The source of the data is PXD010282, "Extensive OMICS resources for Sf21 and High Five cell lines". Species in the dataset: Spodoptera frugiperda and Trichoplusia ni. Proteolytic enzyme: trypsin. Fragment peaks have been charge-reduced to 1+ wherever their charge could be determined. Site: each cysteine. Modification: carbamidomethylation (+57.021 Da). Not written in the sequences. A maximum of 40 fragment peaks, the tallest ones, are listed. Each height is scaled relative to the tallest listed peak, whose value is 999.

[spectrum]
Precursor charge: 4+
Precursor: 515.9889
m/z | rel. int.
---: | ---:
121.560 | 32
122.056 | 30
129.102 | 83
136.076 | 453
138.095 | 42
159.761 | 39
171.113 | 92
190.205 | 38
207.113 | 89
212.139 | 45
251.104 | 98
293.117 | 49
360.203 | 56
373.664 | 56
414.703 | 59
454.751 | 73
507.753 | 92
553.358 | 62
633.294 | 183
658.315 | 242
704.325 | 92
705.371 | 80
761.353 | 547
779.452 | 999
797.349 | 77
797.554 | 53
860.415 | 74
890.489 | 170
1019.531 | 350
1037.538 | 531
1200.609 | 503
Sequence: M[Oxidation]KPSGGGDDYEEPEHLRK (confidence 90%)
Mods: oxidation on M1 | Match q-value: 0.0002 | Measured neutral mass: 2059.926 Da | Order not shown by the fragments: M1-D8, P13-E14, H15-K18
Fragment annotation:
- 779.452: y6+
- 1037.538: y8+
- 1200.609: y9+
- 136.076: imm(Y)
- 1019.531: y8-H2O+
- 658.315: y10++
- 890.489: y7-H2O+
- 129.102: y1-H2O+
- 454.751: y7++
- 553.358: y4+
- 373.664: b8++
- 212.139: b2-CH4SO+